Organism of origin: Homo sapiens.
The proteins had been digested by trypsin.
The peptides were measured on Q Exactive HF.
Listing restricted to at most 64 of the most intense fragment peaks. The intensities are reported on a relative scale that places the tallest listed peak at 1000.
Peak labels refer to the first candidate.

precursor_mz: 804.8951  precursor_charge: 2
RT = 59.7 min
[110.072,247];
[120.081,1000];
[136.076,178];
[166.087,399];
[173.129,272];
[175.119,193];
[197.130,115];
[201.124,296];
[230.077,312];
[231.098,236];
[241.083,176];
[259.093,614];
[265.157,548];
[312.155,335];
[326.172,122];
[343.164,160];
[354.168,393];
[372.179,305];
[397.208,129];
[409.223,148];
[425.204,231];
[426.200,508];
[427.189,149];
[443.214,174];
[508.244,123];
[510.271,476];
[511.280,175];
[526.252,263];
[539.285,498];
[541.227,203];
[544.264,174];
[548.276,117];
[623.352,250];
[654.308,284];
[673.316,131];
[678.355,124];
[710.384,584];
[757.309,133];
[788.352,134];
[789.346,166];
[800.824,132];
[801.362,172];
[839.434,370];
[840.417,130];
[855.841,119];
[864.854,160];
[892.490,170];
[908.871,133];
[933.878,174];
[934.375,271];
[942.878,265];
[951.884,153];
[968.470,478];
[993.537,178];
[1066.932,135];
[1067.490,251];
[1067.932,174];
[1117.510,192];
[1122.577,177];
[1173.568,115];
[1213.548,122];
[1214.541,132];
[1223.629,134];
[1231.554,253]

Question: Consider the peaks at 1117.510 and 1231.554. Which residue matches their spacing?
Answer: The interval measures 114.044 and matches asparagine (N), residue mass 114.043.

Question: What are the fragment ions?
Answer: 166.087 -> y1 +F, 265.157 -> y2 +V, 259.093 -> b2 +EE, 372.179 -> b3 +L, 443.214 -> b4 +A, 544.264 -> b5 +T, 1117.510 -> b10, 1231.554 -> b11 +N, 241.083 -> b2-18, 354.168 -> b3-18, 425.204 -> b4-18, 526.252 -> b5-18, 673.316 -> b6-18, 788.352 -> b7-18, 1213.548 -> b11-18, 231.098 -> a2, 312.155 -> int. DPV, 343.164 -> int. DNI, 426.200 -> int. PVDN, 539.285 -> int. PVDNI, 120.081 -> Imm-F, 1214.541 -> b11-18 isotope

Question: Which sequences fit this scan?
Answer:
1) EELATFDPVDNIVF, secure, 99%

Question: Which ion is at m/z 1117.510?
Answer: The peak at m/z 1117.510 is b10: the first 10 residues (EELATFDPVD), charge 1+.

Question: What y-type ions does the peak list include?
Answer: y1 and y2.